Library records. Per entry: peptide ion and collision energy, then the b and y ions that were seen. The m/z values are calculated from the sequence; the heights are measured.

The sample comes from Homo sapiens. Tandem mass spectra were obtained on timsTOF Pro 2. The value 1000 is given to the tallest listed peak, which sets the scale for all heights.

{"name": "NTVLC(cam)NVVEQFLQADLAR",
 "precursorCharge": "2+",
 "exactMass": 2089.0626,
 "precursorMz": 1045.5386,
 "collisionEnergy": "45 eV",
 "ions": [[246.156, 159, "y2"], [315.166, 1000, "b3"], [359.240, 761, "y3"], [428.250, 384, "b4"], [474.267, 681, "y4"], [545.304, 935, "y5"], [588.281, 478, "b5"], [673.363, 819, "y6"], [702.324, 406, "b6"], [786.447, 551, "y7"], [801.392, 826, "b7"], [900.461, 167, "b8"], [933.515, 297, "y8"], [1029.503, 355, "b9"], [1061.574, 848, "y9"], [1157.562, 159, "b10"], [1190.616, 449, "y10"], [1289.685, 152, "y11"], [1304.630, 304, "b11"], [1388.753, 239, "y12"], [1417.714, 290, "b12"], [1502.796, 500, "y13"], [1545.773, 377, "b13"], [1616.810, 181, "b14"], [1662.827, 398, "y14"]]}

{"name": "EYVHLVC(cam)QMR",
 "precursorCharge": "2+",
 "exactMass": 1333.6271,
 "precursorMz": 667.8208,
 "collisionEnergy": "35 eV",
 "ions": [[293.113, 122, "b2"], [392.182, 206, "b3"], [434.218, 256, "y3"], [529.241, 600, "b4"], [594.249, 478, "y4"], [642.325, 272, "b5"], [693.317, 1000, "y5"], [741.393, 261, "b6"], [806.401, 456, "y6"], [943.460, 417, "y7"], [1029.482, 133, "b8"], [1042.528, 56, "y8"]]}

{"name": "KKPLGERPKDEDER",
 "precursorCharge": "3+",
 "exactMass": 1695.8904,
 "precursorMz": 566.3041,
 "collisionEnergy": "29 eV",
 "ions": [[304.162, 518, "y2"], [548.231, 964, "y4"], [615.789, 1000, "y10^2"], [672.331, 428, "y11^2"], [720.857, 982, "y12^2"], [888.406, 179, "y7"]]}

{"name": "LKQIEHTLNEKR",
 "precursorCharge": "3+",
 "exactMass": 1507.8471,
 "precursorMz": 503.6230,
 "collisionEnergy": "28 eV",
 "ions": [[152.111, 209, "y2^2"], [242.186, 112, "b2"], [303.214, 641, "y2"], [306.689, 49, "b5^2"], [330.195, 204, "y5^2"], [370.245, 257, "b3"], [375.219, 422, "b6^2"], [380.719, 485, "y6^2"], [432.257, 471, "y3"], [449.249, 1000, "y7^2"], [513.770, 558, "y8^2"], [539.306, 63, "b9^2"], [546.299, 762, "y4"], [570.312, 151, "y9^2"], [612.372, 281, "b5"], [634.341, 543, "y10^2"], [659.383, 850, "y5"], [698.389, 189, "y11^2"], [749.430, 131, "b6"], [760.431, 617, "y6"], [850.478, 58, "b7"], [897.490, 267, "y7"], [1026.533, 354, "y8"], [1139.617, 180, "y9"]]}

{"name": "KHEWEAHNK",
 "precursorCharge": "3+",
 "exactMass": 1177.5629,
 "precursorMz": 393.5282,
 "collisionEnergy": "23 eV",
 "ions": [[266.161, 826, "b2"], [469.252, 753, "y4"], [525.741, 898, "y8^2"], [581.283, 1000, "b4"], [598.294, 522, "y5"], [781.363, 319, "b6"], [784.374, 449, "y6"]]}

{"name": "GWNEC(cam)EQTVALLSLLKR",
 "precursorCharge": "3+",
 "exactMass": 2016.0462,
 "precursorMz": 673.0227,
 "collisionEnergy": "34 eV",
 "ions": [[358.151, 493, "b3"], [365.253, 714, "y6^2"], [416.298, 1000, "y3"], [421.795, 792, "y7^2"], [487.194, 896, "b4"], [506.848, 480, "y9^2"], [529.382, 584, "y4"], [557.371, 338, "y10^2"], [616.414, 325, "y5"], [685.922, 156, "y12^2"], [729.498, 493, "y6"], [765.937, 143, "y13^2"], [830.459, 480, "y14^2"], [842.582, 636, "y7"], [887.480, 584, "y15^2"], [913.619, 818, "y8"], [1012.688, 130, "y9"], [1113.735, 480, "y10"]]}

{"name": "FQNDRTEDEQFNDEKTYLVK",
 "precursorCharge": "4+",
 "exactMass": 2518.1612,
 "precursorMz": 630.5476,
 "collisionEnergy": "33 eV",
 "ions": [[498.274, 237, "y8^2"], [522.329, 695, "y4"], [623.376, 1000, "y5"], [661.305, 356, "b5"], [751.471, 983, "y6"], [880.514, 627, "y7"], [995.541, 508, "y8"], [1109.584, 169, "y9"], [1122.524, 237, "y18^2"], [1135.465, 237, "b9"], [1263.524, 508, "b10"]]}

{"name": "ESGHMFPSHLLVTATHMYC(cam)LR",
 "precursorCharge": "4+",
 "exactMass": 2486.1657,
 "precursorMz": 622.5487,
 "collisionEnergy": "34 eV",
 "ions": [[288.203, 1000, "y2"], [411.162, 222, "b4"], [440.202, 384, "y6^2"], [448.234, 111, "y3"], [505.711, 455, "b9^2"], [526.244, 616, "y8^2"], [542.203, 424, "b5"], [562.253, 384, "b10^2"], [576.768, 545, "y9^2"], [611.297, 576, "y4"], [618.795, 545, "b11^2"], [626.302, 586, "y10^2"], [668.329, 1000, "b12^2"], [682.844, 273, "y11^2"], [689.271, 111, "b6"], [742.337, 626, "y5"], [873.356, 303, "b8"], [879.396, 535, "y6"], [973.492, 333, "y16^2"], [980.444, 384, "y7"], [1152.529, 212, "y9"], [1364.681, 212, "y11"]]}

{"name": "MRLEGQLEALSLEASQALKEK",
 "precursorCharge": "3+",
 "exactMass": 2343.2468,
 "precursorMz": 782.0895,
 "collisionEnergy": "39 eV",
 "ions": [[358.181, 346, "b6^2"], [401.233, 1000, "b3"], [404.250, 432, "y3"], [479.245, 753, "b8^2"], [514.763, 395, "b9^2"], [614.821, 519, "b11^2"], [715.356, 321, "b6"], [716.430, 802, "y6"], [803.462, 420, "y7"], [874.499, 963, "y8"], [957.482, 333, "b8"], [1003.542, 136, "y9"], [1028.519, 901, "b9"], [1116.626, 284, "y10"], [1203.658, 741, "y11"], [1316.742, 148, "y12"], [1341.719, 679, "b12"]]}

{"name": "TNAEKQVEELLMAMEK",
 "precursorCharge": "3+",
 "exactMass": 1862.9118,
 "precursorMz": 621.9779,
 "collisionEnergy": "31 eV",
 "ions": [[478.233, 1000, "y4"], [544.273, 209, "b5"], [609.273, 209, "y5"], [672.331, 190, "b6"], [722.358, 371, "y6"], [1029.485, 571, "b9"], [1093.527, 438, "y9"]]}